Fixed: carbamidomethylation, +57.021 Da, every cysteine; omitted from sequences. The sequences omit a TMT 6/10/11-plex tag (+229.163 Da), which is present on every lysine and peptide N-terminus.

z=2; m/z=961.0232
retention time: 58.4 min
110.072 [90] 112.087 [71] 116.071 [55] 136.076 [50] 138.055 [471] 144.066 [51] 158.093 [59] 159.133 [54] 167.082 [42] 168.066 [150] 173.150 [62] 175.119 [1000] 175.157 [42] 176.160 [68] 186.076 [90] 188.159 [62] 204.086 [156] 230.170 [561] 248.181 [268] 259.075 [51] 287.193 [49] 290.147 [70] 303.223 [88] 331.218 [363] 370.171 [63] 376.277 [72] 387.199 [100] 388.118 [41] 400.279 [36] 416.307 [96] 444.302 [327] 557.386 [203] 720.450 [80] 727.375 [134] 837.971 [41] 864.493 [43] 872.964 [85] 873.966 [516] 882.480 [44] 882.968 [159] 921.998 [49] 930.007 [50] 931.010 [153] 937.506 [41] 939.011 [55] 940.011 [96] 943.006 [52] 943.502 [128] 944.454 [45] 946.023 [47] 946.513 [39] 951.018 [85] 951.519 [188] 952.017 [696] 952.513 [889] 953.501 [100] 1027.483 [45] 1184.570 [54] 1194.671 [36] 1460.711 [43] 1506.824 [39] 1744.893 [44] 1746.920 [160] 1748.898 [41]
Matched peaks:
175.119 y1 +R
290.147 y2 +D
387.199 y3 +P
727.375 y7
331.218 b1 +T
444.302 b2 +I
557.386 b3 +I
720.450 b4 +Y
1194.671 b9
1746.920 b15
873.966 b15 2+
158.093 y1-NH3
370.171 y3-NH3
1184.570 y12-NH3
1460.711 y14-NH3
303.223 a1
416.307 a2
952.017 p-H2O 2+
952.513 p-NH3 2+
112.087 immonium R-NH3
136.076 immonium Y
230.170 tag ion
Rank 1: TIIYGSSSRPSGVPDR (99%)
Modified residues: only the fixed ones | Elemental formula: C80[13C]4H138N23[15N]O27 | Calculated monoisotopic mass: 1920.0268 Da | Error: +2.6 ppm | Share of listed intensity explained: 61% | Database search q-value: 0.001 | Measured neutral mass: 1920.032 Da

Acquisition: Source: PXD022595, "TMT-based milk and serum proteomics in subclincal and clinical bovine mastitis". The sample was obtained from Bos taurus. The sample: material: serum. Peptides were produced with trypsin as the protease. Analysis was carried out on Q Exactive.